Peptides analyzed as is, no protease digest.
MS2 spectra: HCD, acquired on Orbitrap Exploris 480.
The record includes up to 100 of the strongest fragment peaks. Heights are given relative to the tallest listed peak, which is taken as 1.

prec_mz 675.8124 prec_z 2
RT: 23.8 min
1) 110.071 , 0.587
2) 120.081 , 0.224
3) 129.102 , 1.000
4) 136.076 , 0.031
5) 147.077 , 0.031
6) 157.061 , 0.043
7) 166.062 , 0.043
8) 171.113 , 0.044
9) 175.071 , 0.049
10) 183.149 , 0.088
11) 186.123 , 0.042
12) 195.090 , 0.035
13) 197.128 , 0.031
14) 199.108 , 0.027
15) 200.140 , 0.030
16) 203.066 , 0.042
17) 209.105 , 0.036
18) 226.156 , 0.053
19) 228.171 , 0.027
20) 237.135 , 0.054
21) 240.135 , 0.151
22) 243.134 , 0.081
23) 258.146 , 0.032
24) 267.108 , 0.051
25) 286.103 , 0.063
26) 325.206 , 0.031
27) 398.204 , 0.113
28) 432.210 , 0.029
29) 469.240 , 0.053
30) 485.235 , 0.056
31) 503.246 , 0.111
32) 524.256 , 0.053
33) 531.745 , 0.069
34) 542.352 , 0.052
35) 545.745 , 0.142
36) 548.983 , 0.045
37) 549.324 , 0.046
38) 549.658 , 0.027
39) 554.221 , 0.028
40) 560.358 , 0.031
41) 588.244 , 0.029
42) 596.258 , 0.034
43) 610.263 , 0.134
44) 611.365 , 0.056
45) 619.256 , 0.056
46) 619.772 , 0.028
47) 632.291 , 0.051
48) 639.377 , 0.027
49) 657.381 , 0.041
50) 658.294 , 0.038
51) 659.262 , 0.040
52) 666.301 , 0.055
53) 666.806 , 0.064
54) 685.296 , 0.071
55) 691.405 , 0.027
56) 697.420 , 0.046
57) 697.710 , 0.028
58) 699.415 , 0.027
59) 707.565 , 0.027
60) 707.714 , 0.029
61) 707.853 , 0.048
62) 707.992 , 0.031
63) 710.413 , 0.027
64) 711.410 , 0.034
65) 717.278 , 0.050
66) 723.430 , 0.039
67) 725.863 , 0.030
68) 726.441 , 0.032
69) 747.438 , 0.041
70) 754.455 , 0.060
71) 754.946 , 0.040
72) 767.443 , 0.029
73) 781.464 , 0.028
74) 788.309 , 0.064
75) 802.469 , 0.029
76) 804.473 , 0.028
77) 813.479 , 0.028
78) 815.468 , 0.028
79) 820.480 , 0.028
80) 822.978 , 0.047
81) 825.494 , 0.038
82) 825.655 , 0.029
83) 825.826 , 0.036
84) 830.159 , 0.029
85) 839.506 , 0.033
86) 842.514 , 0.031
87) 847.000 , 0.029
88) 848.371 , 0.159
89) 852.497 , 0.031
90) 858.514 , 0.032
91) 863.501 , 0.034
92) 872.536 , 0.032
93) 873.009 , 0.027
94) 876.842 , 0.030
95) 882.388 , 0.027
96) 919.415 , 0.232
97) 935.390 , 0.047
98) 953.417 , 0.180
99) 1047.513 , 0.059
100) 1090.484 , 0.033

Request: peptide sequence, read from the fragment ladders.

The 2+ precursor ion, m/z 675.8124, has neutral mass 1349.610 Da.

Beginning at water plus a proton (19.018), read the y ions from the C-terminus:
y? 398.204: +379.186 = a gap (residues unknown)
y? 469.240: +71.036 = A
y? 848.371: +379.131 = a gap (residues unknown)
y? 919.415: +71.044 = A
y? 1047.513: +128.098 = K
MH+ minus the last y ion: 303.10 = a gap (residues unknown)

From a start of one proton (1.007), the b ions read from the N-terminal end:
b2 175.071: +174.064 = a mass that would fit A + C, or S + S
b4 432.210: +257.139 = a mass that would fit E + K, or R + T
b5 503.246: +71.036 = A
b6 666.301: +163.055 = Y
b8 882.388: +216.087 = a mass that would fit C + L/I, or D + T, or E + S
b9 953.417: +71.029 = A
b10 1090.484: +137.067 = H
What remains between the final b ion and the whole peptide (MH+, less water)? 242.12 = a mass that would fit E + L/I, or K + N

Joining the ladders at b 175.071 and y 1047.513: 129.04 = E

That gives {174.064}EKAY{216.087}AH{242.12}; these steps do not settle the rest.

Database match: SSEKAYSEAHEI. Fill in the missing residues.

Gap 174.064 -> SS (174.064)
Gap 216.087 -> SE (216.075)
Gap 242.12 -> EI (242.127)
The whole peptide comes to 1349.610 Da, against 1349.610 measured.

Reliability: 0.99
Marked peaks: y3 at 398.204; y4 at 469.240; y7 at 848.371; y8 at 919.415; y9 at 1047.513; y9(2+) at 524.256; y11(2+) at 632.291; b2 at 175.071; b4 at 432.210; b5 at 503.246; b6 at 666.301; b8 at 882.388; b9 at 953.417; b10 at 1090.484; b10(2+) at 545.745; b11(2+) at 610.263; y2-H2O at 243.134; b2-H2O at 157.061; b3-H2O at 286.103; b5-H2O at 485.235; a2 at 147.077; precursor-H2O(2+) at 666.806; imm H at 110.071; imm Y at 136.076